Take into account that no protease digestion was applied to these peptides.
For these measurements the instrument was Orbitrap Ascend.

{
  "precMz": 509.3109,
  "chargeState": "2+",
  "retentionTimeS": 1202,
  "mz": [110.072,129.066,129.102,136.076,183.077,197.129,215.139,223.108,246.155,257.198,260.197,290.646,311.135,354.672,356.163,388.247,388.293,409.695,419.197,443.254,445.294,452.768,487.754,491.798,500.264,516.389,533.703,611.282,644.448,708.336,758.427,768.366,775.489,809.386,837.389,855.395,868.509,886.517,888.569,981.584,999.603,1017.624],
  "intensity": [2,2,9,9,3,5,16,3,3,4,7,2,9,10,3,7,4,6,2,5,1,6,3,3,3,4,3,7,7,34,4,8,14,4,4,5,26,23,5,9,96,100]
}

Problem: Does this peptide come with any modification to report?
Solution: No modifications to list.

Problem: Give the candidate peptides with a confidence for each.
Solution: ELMQKKKL
Assignment confidence: confident

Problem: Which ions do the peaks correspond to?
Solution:
  260.197 y2
  388.293 y3
  516.389 y4
  644.448 y5
  775.489 y6
  388.247 y6++
  888.569 y7
  758.427 b6
  886.517 b7
  356.163 b3-H2O
  868.509 b7-H2O
  215.139 a2

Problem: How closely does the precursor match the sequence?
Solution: Since the calculated m/z is 509.3099, the error works out to +2.0 ppm.

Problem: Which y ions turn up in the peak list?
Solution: y2, y3, y4, y5, y6 and y7.

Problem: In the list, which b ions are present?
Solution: b6 and b7.

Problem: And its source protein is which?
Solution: Intersectin-2 (ITSN2, Q9NZM3), residues 681 to 688.